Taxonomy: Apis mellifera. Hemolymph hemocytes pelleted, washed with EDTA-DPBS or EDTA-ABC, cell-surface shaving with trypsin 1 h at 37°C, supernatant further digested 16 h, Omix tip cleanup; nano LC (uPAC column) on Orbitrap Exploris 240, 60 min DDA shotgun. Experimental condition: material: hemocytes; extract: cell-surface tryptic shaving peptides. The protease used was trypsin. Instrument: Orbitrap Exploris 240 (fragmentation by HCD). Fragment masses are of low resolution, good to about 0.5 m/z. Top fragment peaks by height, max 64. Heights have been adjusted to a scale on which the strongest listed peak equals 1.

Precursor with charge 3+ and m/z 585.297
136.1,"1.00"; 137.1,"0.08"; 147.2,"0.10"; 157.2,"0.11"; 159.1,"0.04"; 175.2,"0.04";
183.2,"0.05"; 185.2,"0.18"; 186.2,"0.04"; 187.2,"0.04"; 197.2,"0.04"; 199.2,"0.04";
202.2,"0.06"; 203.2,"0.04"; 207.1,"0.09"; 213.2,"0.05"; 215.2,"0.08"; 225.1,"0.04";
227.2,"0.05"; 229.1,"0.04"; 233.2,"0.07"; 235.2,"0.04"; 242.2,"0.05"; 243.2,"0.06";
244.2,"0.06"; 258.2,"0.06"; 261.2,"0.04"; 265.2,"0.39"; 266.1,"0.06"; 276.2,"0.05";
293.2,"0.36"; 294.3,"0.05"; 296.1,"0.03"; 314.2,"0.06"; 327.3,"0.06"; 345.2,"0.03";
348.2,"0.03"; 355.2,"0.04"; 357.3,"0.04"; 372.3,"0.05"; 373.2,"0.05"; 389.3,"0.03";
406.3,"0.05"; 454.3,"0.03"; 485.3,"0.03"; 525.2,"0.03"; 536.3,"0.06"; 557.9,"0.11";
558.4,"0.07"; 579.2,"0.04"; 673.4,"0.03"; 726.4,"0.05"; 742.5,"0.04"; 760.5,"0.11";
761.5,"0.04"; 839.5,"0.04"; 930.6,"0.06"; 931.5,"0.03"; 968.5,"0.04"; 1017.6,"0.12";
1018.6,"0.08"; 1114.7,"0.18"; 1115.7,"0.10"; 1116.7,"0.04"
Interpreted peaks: 147.2 y1, 276.2 y2, 389.3 y3, 536.3 y4, 673.4 y5, 760.5 y6, 930.6 y8, 1017.6 y9, 1114.7 y10, 557.9 y10++, 293.2 b2, 406.3 b3, 258.2 y2-H2O, 742.5 y6-H2O, 265.2 a2, 136.1 imm(Y), 761.5 y6 M+1, 931.5 y8 M+1, 1018.6 y9 M+1, 1115.7 y10 M+1
Ranked matches:
- YEIAYPSGISHFLEK | secure, 99%
Molecular formula: C83H120N18O24 | Monoisotopic mass: 1752.8723 Da | Matched intensity: 56% | Bonds covered: 11 of 14 | Order not fixed by the main ion series: Y1-E2, A4-Y5, G8-I9